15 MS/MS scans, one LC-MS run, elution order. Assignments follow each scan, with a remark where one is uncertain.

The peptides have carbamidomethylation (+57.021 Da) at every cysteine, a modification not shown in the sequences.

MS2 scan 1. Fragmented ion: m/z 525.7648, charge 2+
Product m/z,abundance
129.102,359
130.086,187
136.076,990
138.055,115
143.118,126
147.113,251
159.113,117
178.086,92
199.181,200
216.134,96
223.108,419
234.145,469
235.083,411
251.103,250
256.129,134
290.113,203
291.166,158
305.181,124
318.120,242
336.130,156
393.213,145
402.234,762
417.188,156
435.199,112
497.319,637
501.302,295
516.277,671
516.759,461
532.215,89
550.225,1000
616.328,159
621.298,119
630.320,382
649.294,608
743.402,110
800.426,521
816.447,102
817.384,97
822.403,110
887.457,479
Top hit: HD(-h2o)TVDVPASK
Posterior probability: 85%
Alternatives: -
Formula: C45H71N13O16 | Intensity explained: 53% | Backbone bonds with an ion: 8 of 9 | Neutral mass: 1049.515 Da | Order not shown by the fragments: H1-D2
Fragment assignments: y1-H2O = 129.10, y1-NH3 = 130.09, y1 = 147.11, y2-H2O = 216.13, y2 = 234.15, b2 = 235.08, PAS internal = 256.13, y3 = 305.18, b3-H2O = 318.12, b3 = 336.13, y4 = 402.23, b4-H2O = 417.19, b4 = 435.20, y5 = 501.30, p-H2O 2+ = 516.76, b5-H2O = 532.22, b5 = 550.23, y6 = 616.33, a6 = 621.30, b6 = 649.29, y8 = 816.45, b8 = 817.38

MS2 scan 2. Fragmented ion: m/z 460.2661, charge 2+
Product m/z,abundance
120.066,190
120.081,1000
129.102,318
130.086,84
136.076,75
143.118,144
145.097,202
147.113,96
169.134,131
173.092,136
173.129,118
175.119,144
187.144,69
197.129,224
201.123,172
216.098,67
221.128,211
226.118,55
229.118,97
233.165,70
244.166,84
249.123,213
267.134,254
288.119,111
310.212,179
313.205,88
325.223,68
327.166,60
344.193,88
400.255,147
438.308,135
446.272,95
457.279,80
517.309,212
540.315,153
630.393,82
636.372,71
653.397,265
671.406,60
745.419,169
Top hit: TNKPVIFT
Posterior probability: 99%
Alternatives: -
Formula: C43H70N10O12 | Intensity explained: 54% | Backbone bonds with an ion: 6 of 7 | Neutral mass: 918.518 Da | Order not shown by the fragments: T1-N2
Fragment assignments: y1 = 120.07, Imm-F = 120.08, PV-CO internal = 169.13, PV internal = 197.13, b2 = 216.10, b4 2+ = 221.13, y2-H2O = 249.12, y2 = 267.13, PVI internal = 310.21, KPV internal = 325.22, b3-NH3 = 327.17, b3 = 344.19, KPVI internal = 438.31, PVIF internal = 457.28, b5 = 540.32, b6-NH3 = 636.37, b6 = 653.40

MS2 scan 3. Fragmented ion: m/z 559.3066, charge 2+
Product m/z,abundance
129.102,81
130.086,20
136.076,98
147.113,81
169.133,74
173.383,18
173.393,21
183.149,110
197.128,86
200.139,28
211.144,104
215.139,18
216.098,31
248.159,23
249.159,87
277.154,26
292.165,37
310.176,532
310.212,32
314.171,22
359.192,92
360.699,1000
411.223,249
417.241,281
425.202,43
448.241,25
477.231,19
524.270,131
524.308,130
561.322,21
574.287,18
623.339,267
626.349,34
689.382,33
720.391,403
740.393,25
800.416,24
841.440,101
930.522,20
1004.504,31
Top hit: ADLQQIAETK picked at isotope +1
Posterior probability: 90%
Alternatives: -
Formula: C47H81N13O18 | Intensity explained: 10% | Backbone bonds with an ion: 7 of 9 | Neutral mass: 1116.599 Da (M+1 peak) | Order not shown by the fragments: A1-D2, L3-Q4
Fragment assignments: y1-H2O = 129.10, y1-NH3 = 130.09, y1 = 147.11, y2 = 248.16, y3-H2O = 359.19, y4 = 448.24, y5 = 561.32, y6 = 689.38, b7 = 740.39, y7-NH3 = 800.42, y8 = 930.52

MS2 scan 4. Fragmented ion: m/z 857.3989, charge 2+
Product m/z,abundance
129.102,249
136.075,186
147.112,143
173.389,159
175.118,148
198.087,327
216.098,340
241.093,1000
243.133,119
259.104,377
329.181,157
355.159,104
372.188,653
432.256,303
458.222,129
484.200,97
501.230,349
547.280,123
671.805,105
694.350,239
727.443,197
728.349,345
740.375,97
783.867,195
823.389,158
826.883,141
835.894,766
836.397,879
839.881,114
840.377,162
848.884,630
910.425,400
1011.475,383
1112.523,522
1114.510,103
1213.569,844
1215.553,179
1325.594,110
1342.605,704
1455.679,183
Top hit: (carb)-SQLETTTSEFDREK
Posterior probability: 90%
Alternatives: -
Formula: C70H112N20O30 | Intensity explained: 67% | Backbone bonds with an ion: 11 of 13 | Neutral mass: 1712.783 Da | Order not shown by the fragments: S1-Q2, R12-E13
Fragment assignments: y1-H2O = 129.10, y1 = 147.11, b2-H2O = 241.09, LE internal = 243.13, b2 = 259.10, b3-NH3 = 355.16, b3 = 372.19, y3 = 432.26, b4-NH3 = 484.20, b4 = 501.23, y4 = 547.28, y11 2+ = 671.81, y5 = 694.35, y12 2+ = 728.35, y13-NH3 2+ = 783.87, y6 = 823.39, p-NH3 2+ = 848.88, y7 = 910.43, y8 = 1011.48, y9 = 1112.52, y10 = 1213.57, y11-NH3 = 1325.59, y11 = 1342.61, y12 = 1455.68

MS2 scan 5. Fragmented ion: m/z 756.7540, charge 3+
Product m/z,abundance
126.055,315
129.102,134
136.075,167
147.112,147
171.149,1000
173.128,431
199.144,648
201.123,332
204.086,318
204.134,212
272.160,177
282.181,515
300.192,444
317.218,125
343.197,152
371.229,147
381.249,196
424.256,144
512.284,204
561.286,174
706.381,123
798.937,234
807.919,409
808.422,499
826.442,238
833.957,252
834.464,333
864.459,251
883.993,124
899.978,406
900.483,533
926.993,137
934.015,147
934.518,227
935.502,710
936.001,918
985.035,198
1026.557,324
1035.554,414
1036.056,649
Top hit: VVTVAALGTN(hexnac)ISIHKDEIGK
Posterior probability: 70%
Alternatives: VVTVAALGT(hexnac)NISIHKDEIGK - 20%
Neutral mass: 2267.240 Da
Fragment assignments (first sequence): y1-H2O = 129.10, y1 = 147.11, a2 = 171.15, VT-CO internal = 173.13, b2 = 199.14, VT internal = 201.12, y2 = 204.13, TVA internal = 272.16, b3-H2O = 282.18, b3 = 300.19, y3 = 317.22, TVAA internal = 343.20, VTVA internal = 371.23, b4-H2O = 381.25, y5 = 561.29, y13 2+ = 807.92, y7-H2O = 808.42, y7 = 826.44, y14 2+ = 864.46, y15 2+ = 899.98, y15 2+ isotope = 900.48, y16-NH3 2+ = 926.99, y16 2+ = 935.50, y16 2+ isotope = 936.00, y17 2+ = 985.04, y9 = 1026.56, y18 2+ = 1035.55, y18 2+ isotope = 1036.06

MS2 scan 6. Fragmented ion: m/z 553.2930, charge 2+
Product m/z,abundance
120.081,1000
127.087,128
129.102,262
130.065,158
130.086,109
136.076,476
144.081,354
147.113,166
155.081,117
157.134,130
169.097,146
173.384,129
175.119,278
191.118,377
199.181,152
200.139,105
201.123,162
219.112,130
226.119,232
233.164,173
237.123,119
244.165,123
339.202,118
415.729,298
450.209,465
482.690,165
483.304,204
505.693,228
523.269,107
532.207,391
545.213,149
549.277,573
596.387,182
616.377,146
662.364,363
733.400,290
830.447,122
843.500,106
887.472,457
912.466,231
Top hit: AFGPALVGW(diox)R
Posterior probability: 90%
Alternatives: -
Formula: C52H76N14O13 | Intensity explained: 53% | Backbone bonds with an ion: 7 of 9 | Neutral mass: 1104.571 Da | Order not shown by the fragments: A1-F2, G8-W9
Fragment assignments: Imm-F = 120.08, GP-CO internal = 127.09, GP internal = 155.08, PA internal = 169.10, y1 = 175.12, a2 = 191.12, b2 = 219.11, GPA internal = 226.12, GPAL internal = 339.20, y7 2+ = 415.73, y3 = 450.21, y4 = 549.28, y5 = 662.36, y6 = 733.40, y7 = 830.45, y8 = 887.47

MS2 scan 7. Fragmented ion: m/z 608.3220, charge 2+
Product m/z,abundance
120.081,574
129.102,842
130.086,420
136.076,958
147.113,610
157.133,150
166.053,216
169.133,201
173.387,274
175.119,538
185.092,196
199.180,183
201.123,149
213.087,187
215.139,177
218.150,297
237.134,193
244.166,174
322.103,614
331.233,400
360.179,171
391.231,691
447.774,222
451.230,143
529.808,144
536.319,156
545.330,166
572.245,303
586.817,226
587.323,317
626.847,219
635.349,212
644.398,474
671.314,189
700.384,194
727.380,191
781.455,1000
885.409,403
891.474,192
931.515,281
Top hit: (carb)-DYIHVVDLAK
Posterior probability: 80%
Alternatives: -
Neutral mass: 1214.629 Da
Fragment assignments: y1-H2O = 129.10, y1-NH3 = 130.09, Imm-Y = 136.08, y1 = 147.11, y2-NH3 = 201.12, y2 = 218.15, HV internal = 237.13, b2 = 322.10, y3 = 331.23, y7 2+ = 391.23, y8 2+ = 447.77, HVVD internal = 451.23, y5 = 545.33, b4 = 572.25, y6 = 644.40, b5 = 671.31, y7 = 781.46, b7 = 885.41

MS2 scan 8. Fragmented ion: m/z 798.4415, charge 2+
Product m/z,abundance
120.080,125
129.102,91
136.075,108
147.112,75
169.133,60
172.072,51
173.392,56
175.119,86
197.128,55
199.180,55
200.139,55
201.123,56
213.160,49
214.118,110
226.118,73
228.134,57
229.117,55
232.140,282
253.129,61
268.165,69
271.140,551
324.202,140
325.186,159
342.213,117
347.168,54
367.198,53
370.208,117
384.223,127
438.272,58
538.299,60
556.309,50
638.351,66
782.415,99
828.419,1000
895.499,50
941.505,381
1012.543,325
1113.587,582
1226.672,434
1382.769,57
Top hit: VNGVLTALPVS(fo)VADGR
Posterior probability: 80%
Alternatives: -
Neutral mass: 1594.868 Da
Fragment assignments: PV-CO internal = 169.13, NG internal = 172.07, y1 = 175.12, PV internal = 197.13, VL internal = 213.16, b2 = 214.12, y2 = 232.14, b3-H2O = 253.13, b3 = 271.14, a4 = 342.21, y3 = 347.17, b4 = 370.21, NGVL internal = 384.22, b7-NH3 = 638.35, y8 = 828.42, y9 = 941.51, y10 = 1012.54, y11 = 1113.59, y12 = 1226.67, y14 = 1382.77

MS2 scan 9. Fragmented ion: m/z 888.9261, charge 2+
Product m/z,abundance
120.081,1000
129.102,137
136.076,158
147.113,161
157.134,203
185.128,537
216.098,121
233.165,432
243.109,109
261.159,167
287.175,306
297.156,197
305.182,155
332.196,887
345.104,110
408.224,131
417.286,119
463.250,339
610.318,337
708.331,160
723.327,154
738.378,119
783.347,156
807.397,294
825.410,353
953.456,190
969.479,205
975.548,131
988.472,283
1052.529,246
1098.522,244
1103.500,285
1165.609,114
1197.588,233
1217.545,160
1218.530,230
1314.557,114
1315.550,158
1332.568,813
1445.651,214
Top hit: LAFLNN(deam)DYSQFGTGTK
Posterior probability: 50%
Alternatives: LAFLN(deam)NDYSQFGTGTK - 45%
Neutral mass: 1775.838 Da
Fragment assignments (first sequence): Imm-F = 120.08, y1-H2O = 129.10, Imm-Y = 136.08, y1 = 147.11, a2 = 157.13, b2 = 185.13, SQ internal = 216.10, FL-CO internal = 233.17, FL internal = 261.16, y3-H2O = 287.18, y3 = 305.18, b3 = 332.20, NN(deam)D internal = 345.10, y5 = 463.25, y6 = 610.32, y13 2+ = 723.33, y7 = 738.38, y8-H2O = 807.40, y8 = 825.41, y9 = 988.47, y10 = 1103.50, y11 = 1218.53, y12-H2O = 1314.56, y12-NH3 = 1315.55, y12 = 1332.57, y13 = 1445.65

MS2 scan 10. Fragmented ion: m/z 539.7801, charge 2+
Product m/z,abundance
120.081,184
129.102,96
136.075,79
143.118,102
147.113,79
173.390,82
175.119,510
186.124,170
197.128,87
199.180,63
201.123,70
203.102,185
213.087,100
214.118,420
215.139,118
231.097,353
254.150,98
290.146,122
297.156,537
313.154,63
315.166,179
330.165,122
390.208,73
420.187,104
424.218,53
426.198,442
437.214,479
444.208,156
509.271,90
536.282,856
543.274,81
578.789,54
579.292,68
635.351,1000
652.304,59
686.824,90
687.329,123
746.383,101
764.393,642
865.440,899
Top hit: (carb)-GITEVVFDR
Posterior probability: 90%
Alternatives: -
Formula: C47H75N13O16 | Intensity explained: 86% | Backbone bonds with an ion: 7 of 8 | Neutral mass: 1077.546 Da | Order not shown by the fragments: G1-I2
Fragment assignments: Imm-F = 120.08, y1 = 175.12, a2 = 186.12, IT-H2O internal = 197.13, TE-CO internal = 203.10, TE-H2O internal = 213.09, b2 = 214.12, IT internal = 215.14, TE internal = 231.10, y2 = 290.15, b3-H2O = 297.16, b3 = 315.17, TEV internal = 330.17, y3-NH3 = 420.19, y7-H2O 2+ = 424.22, b4-H2O = 426.20, y3 = 437.21, b4 = 444.21, y4 = 536.28, b5 = 543.27, y5 = 635.35, y6-H2O = 746.38, y6 = 764.39, y7 = 865.44

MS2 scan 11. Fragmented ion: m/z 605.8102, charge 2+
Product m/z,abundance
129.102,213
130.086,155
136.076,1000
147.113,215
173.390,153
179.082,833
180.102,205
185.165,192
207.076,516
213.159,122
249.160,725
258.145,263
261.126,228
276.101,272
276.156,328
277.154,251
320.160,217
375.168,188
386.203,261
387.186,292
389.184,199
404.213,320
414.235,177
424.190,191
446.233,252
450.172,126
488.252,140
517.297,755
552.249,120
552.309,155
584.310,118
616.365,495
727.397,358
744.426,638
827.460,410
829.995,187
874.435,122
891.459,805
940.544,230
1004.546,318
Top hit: (carb)-YLM(ox)QVLQEK
Posterior probability: 80%
Alternatives: -
Neutral mass: 1209.606 Da
Fragment assignments: y1-H2O = 129.10, y1-NH3 = 130.09, Imm-Y = 136.08, y1 = 147.11, a1 = 179.08, VL-CO internal = 185.17, b1 = 207.08, VL internal = 213.16, y2-H2O = 258.15, LM(ox) internal = 261.13, M(ox)Q internal = 276.10, y2 = 276.16, b2 = 320.16, M(ox)QV internal = 375.17, y3-H2O = 386.20, y3-NH3 = 387.19, LM(ox)Q internal = 389.18, y3 = 404.21, y7-CH4SO 2+ = 414.24, y7 2+ = 446.23, LM(ox)QV internal = 488.25, y4 = 517.30, y5 = 616.37, y6-NH3 = 727.40, y6 = 744.43, y7-CH4SO = 827.46, y7-NH3 = 874.44, y7 = 891.46, y8-CH4SO = 940.54, y8 = 1004.55

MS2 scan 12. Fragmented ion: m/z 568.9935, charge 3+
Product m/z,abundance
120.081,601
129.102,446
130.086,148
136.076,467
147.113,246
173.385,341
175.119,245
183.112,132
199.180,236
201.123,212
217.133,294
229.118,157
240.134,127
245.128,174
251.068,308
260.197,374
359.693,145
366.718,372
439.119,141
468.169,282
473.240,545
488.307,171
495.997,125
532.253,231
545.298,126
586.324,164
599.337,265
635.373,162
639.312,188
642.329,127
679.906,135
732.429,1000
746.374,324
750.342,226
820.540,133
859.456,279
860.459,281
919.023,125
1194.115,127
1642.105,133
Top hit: M(ox)IKDELLLPFIDLK picked at isotope +1
Posterior probability: 99%
Alternatives: -
Formula: C80H134N16O22S | Intensity explained: 50% | Backbone bonds with an ion: 7 of 13 | Neutral mass: 1703.959 Da (M+1 peak) | Order not shown by the fragments: M1-L6, I11-D12
Fragment assignments: Imm-F = 120.08, y1-H2O = 129.10, y1-NH3 = 130.09, y1 = 147.11, y2 = 260.20, y6 2+ = 366.72, PFID internal = 473.24, y4 = 488.31, PFIDL internal = 586.32, y5 = 635.37, y6 = 732.43, b6 = 746.37, b7 = 859.46, b7 isotope = 860.46

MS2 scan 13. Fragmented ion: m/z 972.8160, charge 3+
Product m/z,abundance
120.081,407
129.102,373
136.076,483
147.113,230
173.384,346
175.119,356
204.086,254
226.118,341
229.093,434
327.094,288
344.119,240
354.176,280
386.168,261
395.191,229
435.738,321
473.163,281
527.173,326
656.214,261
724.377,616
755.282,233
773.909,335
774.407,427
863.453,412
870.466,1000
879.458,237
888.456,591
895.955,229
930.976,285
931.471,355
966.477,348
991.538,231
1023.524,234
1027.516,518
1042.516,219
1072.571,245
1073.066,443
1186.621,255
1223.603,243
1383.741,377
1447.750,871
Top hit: NNDEAEVVLAAAGDVPTQEIM(ox)AASDKLK picked at isotope +1
Posterior probability: 90%
Alternatives: -
Formula: C122H203N33O47S | Intensity explained: 49% | Backbone bonds with an ion: 10 of 27 | Neutral mass: 2915.426 Da (M+1 peak) | Order not shown by the fragments: E6-V7, V8-A10, A11-D14, P16-I20, M21-L27
Fragment assignments: y1-H2O = 129.10, y1 = 147.11, b2 = 229.09, b3-NH3 = 327.09, b3 = 344.12, b4 = 473.16, b5-NH3 = 527.17, b6-NH3 = 656.21, y13 2+ = 724.38, b7-NH3 = 755.28, y14 2+ = 773.91, y14 2+ isotope = 774.41, y8 = 879.46, y18 2+ = 930.98, y18 2+ isotope = 931.47, y21 2+ = 1072.57, y21 2+ isotope = 1073.07, y23 2+ = 1186.62, y13-CH4SO = 1383.74, y13 = 1447.75

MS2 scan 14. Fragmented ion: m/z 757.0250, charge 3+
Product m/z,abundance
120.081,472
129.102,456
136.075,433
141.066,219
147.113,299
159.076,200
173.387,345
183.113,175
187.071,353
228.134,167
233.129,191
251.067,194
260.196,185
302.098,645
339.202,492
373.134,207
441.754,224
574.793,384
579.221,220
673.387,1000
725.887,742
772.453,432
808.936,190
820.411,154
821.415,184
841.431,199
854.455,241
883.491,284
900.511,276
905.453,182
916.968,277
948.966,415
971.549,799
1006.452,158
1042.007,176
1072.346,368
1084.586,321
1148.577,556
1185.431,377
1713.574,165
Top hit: ADDASEANM(ox)ELLAQVGENLLK plus a sodium ion in place of a proton (+21.982 Da), site not determined
Posterior probability: 90%
Alternatives: -
Neutral mass: 2268.053 Da
Fragment assignments: y1-H2O = 129.10, y1 = 147.11, a2 = 159.08, b2 = 187.07, QV internal = 228.13, y2 = 260.20, b3 = 302.10, b4 = 373.13, y8-H2O 2+ = 441.75, y6 = 673.39, y7 = 772.45, y8-NH3 = 883.49, y8 = 900.51, y16 2+ = 905.45, y17-CH4SO 2+ = 916.97, y17 2+ = 948.97, y9 = 971.55, y19 2+ = 1042.01, b10 = 1072.35, b11 = 1185.43

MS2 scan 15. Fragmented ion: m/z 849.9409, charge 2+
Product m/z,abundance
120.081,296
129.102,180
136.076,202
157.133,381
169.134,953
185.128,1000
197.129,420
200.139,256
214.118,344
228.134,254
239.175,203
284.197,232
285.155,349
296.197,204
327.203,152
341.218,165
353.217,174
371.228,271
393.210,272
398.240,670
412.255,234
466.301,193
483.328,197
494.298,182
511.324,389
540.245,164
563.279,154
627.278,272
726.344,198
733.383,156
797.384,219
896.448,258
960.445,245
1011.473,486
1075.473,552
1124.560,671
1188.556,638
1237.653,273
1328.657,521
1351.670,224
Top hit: no peptide assigned
Neutral mass: 1697.867 Da

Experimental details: Label-free metaproteomics of stool microbes from healthy volunteers and ulcerative colitis patients, run in parallel with 16S rRNA sequencing, to find proteins differing between the groups. A subset of samples was also enriched with a biotinylated fluorophosphonate probe to profile active serine hydrolases. Sample details: organism: human gut microbiota; material: fecal microbes (stool). Digestion enzyme: trypsin. Fragmentation was carried out by HCD, with Orbitrap Fusion as the instrument.